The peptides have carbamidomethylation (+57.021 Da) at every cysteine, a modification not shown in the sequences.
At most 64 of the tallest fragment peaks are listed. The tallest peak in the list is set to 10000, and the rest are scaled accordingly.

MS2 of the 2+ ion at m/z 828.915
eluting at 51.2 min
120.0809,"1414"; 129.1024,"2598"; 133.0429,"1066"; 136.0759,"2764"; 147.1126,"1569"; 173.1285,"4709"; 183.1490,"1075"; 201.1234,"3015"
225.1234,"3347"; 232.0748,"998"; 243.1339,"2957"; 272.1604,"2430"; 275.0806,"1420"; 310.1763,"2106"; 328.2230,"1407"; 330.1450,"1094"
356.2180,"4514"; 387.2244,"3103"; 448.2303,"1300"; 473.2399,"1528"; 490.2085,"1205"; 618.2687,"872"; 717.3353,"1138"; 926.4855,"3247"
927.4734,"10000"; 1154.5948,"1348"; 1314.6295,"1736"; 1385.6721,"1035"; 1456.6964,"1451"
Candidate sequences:
* TVAACNLPIVQ(+0.98)GPCR 0.85
PTMs: deamidation on Q11 | Calculated mass: 1655.8123 Da | Order not fixed by the main ion series: T1-V2, N6-L7, P8-I9, Q11-R15
Assigned peaks: imm(C(cam)) at 133.0429, a2 at 173.1285, b2 at 201.1234, internal AC at 232.0748, b3 at 272.1604, internal CN at 275.0806, y5 at 618.2687, y6 at 717.3353, y8 at 927.4734, y10 at 1154.5948, y11 at 1314.6295, y12 at 1385.6721, y13 at 1456.6964

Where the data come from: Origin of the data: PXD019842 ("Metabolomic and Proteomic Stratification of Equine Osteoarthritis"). The biological material was derived from Equus caballus. Conditions of this sample: material: synovial fluid; extract: ProteoMiner depleted. Digested with trypsin. MS used: Q Exactive.